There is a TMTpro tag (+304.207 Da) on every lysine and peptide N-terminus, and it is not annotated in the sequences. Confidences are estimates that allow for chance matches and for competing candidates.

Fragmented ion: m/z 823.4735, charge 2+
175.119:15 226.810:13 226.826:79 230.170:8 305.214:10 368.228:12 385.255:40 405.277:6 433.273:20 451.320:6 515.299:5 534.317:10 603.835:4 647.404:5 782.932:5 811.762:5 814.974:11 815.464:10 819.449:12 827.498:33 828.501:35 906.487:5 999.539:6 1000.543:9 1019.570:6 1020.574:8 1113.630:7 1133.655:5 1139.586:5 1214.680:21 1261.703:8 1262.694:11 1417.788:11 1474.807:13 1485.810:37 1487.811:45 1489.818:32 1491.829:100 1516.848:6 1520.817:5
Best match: QTIGDSIIEPLR, confident
Calculated monoisotopic mass: 1644.9371 Da
Error: -2.8 ppm
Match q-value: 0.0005
Observed mass: 1644.932 Da
What each peak is: 175.119 (y(1)) | 385.255 (y(3)) | 827.498 (y(7)) | 999.539 (y(9)) | 433.273 (b(1)) | 534.317 (b(2)) | 647.404 (b(3)) | 819.449 (b(5)) | 906.487 (b(6)) | 1019.570 (b(7)) | 1261.703 (b(9)) | 368.228 (y(3)-NH3) | 405.277 (a(1)) | 305.214 (cleaved tag) | 828.501 (y(7) 13C)

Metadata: Digest: trypsin. The instrument used was Orbitrap Fusion Lumos.